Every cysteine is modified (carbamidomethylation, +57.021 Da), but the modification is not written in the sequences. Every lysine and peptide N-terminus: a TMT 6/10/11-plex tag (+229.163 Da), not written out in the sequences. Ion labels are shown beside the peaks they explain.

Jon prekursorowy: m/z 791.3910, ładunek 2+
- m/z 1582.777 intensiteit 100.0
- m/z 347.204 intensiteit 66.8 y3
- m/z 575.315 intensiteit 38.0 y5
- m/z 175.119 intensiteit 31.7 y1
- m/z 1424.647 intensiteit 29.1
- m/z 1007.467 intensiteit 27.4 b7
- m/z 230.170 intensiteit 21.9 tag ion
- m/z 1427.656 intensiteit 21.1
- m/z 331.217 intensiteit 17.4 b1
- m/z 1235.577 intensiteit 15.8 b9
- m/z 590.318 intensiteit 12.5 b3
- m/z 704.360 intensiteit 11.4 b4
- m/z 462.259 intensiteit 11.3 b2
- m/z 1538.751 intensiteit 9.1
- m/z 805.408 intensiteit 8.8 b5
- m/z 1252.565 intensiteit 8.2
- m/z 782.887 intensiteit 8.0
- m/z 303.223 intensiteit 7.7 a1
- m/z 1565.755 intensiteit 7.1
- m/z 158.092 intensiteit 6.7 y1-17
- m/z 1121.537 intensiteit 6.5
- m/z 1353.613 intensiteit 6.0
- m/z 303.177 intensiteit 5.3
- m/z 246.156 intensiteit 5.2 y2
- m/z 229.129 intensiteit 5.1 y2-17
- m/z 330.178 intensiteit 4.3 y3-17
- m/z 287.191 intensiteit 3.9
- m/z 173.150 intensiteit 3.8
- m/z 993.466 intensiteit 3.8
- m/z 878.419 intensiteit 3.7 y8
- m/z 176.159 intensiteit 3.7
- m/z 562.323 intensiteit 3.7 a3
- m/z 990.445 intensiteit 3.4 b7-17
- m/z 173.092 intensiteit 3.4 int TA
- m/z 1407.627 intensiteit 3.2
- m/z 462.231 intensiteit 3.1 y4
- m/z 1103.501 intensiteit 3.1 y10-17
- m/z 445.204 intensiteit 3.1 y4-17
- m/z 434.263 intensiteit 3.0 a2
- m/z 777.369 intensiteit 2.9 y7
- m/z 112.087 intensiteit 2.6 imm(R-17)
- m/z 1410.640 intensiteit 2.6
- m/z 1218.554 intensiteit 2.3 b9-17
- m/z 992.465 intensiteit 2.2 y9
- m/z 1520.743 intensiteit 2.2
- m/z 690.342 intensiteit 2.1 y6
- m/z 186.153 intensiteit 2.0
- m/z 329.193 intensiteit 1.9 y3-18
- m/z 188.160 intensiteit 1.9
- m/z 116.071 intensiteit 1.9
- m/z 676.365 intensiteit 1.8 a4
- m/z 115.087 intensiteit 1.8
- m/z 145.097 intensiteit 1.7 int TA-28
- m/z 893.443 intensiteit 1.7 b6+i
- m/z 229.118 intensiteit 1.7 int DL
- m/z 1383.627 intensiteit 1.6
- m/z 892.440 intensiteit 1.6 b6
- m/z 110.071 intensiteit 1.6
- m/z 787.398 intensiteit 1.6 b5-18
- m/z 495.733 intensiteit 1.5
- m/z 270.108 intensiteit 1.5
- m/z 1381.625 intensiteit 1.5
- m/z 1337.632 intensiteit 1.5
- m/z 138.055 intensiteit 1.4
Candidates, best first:
1) TMQNTSDLDTAR (99%)
Share of listed intensity explained: 59% | Bonds covered: 11 of 11 | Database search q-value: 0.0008 | Protein's organism: Homo sapiens | Order taken from the database: none

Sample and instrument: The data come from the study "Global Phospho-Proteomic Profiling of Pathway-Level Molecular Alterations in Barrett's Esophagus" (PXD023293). Organism: Homo sapiens. Experimental condition: material: esophageal biopsy; multiplexed: Barrett's esophagus, paired adjacent normal and non-Barrett's control biopsies. Peptides were produced with trypsin as the protease. Analysis was carried out on Q Exactive HF-X. Processing: isotope clusters collapsed and converted to charge 1; other peaks left as measured.